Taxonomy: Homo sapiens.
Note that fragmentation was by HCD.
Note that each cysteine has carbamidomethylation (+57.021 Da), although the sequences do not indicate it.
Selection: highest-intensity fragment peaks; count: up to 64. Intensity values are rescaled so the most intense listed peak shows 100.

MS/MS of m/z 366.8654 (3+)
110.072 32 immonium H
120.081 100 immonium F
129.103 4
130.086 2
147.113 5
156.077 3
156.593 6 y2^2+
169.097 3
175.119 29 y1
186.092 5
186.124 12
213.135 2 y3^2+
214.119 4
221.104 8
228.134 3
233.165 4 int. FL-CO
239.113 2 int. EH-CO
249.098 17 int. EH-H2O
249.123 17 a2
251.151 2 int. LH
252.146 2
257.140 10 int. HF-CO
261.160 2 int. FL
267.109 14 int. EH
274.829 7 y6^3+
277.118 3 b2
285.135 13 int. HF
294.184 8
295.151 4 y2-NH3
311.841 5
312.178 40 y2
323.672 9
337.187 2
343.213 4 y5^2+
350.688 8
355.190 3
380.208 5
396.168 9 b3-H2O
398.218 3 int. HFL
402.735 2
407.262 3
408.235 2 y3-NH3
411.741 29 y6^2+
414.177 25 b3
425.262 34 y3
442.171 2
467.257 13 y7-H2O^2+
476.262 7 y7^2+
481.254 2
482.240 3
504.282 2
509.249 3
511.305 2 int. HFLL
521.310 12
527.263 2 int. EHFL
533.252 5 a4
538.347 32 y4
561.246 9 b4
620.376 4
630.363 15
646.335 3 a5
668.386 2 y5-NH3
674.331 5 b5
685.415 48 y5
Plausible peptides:
#1 FEHFLLHR, probability 0.99
Calculated monoisotopic mass: 1097.5770 Da; Precursor mass error: -2.4 ppm; Neutral mass: 1097.574 Da